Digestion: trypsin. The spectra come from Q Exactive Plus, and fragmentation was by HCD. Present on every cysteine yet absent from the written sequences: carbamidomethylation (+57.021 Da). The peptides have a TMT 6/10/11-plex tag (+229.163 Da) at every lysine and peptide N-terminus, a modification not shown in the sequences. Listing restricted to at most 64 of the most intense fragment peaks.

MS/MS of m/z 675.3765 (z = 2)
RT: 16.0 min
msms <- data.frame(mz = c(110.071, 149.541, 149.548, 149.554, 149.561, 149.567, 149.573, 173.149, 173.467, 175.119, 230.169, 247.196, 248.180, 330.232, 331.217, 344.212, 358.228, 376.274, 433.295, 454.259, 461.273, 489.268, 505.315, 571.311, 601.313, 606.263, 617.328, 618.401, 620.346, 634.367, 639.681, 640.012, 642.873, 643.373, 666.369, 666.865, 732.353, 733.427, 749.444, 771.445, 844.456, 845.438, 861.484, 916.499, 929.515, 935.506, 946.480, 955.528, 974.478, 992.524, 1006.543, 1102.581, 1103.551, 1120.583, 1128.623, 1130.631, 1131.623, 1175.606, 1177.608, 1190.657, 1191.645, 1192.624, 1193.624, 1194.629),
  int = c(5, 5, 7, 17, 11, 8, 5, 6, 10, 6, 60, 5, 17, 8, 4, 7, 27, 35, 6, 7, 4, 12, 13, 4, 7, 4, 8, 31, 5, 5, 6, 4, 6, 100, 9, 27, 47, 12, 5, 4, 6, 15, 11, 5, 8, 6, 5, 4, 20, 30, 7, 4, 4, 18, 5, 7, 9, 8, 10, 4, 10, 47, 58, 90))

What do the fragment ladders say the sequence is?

The precursor's neutral mass is 1348.738 Da, given m/z 675.3765 and charge 2+.

y ladder, read from the C-terminal end, beginning with water plus a proton (19.018):
y1 376.274: +357.256 = K(+229.16)
y2 505.315: +129.041 = E
y3 618.401: +113.086 = L/I
y4 733.427: +115.026 = D
y5 861.484: +128.057 = Q
y6 992.524: +131.040 = M
Difference between MH+ and the last y ion: 357.22 = Q with the terminal +229.16

The b ions, taken from the N-terminus, build up from a proton (1.007):
b1 358.228: +357.221 = Q with the terminal +229.16
b2 489.268: +131.040 = M
b3 617.328: +128.060 = Q
b4 732.353: +115.025 = D
b5 845.438: +113.085 = L/I
b6 974.478: +129.040 = E
Step from the last b ion to MH+ less water: 357.26 = K(+229.16)

Answer: the peptide is QMQDLEK, with calculated mass 1348.743 Da. These steps cannot tell L from I.

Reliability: near certain
Annotated peaks: 230.169 [intact tag]; 732.353 [b4]; 376.274 [y1]; 618.401 [y3]; 992.524 [y6]; 666.865 [prec-NH3²⁺]; 358.228 [b1]; 974.478 [b6]; 845.438 [b5]; 505.315 [y2]; 489.268 [b2]; 733.427 [y4]; 861.484 [y5]; 666.369 [prec-H2O²⁺]; 617.328 [b3]; 330.232 [a1]; 844.456 [y5-NH3]; 946.480 [a6]; 461.273 [a2]